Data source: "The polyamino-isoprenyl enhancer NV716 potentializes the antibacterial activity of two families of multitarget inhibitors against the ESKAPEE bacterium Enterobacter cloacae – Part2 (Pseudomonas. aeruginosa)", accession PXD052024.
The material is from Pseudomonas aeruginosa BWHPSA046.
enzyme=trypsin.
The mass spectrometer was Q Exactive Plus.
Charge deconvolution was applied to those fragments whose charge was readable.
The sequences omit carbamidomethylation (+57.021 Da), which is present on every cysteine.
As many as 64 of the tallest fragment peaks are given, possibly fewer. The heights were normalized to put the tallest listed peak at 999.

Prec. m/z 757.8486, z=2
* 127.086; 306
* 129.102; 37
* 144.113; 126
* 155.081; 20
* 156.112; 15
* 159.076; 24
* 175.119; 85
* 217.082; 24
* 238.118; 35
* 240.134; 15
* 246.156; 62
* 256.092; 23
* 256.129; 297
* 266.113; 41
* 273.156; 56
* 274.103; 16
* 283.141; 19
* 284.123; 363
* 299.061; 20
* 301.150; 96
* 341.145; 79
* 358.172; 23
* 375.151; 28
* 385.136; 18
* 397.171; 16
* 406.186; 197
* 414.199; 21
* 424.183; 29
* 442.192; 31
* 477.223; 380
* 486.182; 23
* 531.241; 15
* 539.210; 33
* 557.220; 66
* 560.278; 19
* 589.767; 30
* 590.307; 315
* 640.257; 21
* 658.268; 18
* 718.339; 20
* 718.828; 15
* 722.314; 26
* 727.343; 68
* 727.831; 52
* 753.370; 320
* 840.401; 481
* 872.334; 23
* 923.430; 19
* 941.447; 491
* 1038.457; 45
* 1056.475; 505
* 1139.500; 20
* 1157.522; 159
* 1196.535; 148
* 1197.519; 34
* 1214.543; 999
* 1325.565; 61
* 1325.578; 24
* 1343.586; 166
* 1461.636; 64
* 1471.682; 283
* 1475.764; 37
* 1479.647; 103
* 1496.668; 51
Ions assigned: 175.119 [y1], 246.156 [y2], 406.186 [y3], 477.223 [y4], 590.307 [y5], 753.370 [y6], 840.401 [y7], 941.447 [y8], 1056.475 [y9], 1157.522 [y10], 1214.543 [y11], 1343.586 [y12], 301.150 [b2], 358.172 [b3], 923.430 [y8-H2O], 1196.535 [y11-H2O], 1197.519 [y11-NH3], 1325.578 [y12-H2O], 283.141 [b2-H2O], 284.123 [b2-NH3], 341.145 [b3-NH3], 442.192 [b4-NH3], 557.220 [b5-NH3], 658.268 [b6-NH3], 144.113 [a1], 273.156 [a2], 159.076 [internal GT], 217.082 [internal TD], 256.092 [internal GTD-H2O], 274.103 [internal GTD], 375.151 [internal GTDT]
Leading candidate: K(+43.01)EGTDTSYLACAR
Confidence: medium, 80%
Next best: (+43.01)-KEGTDTSYLACAR (very low, 5%)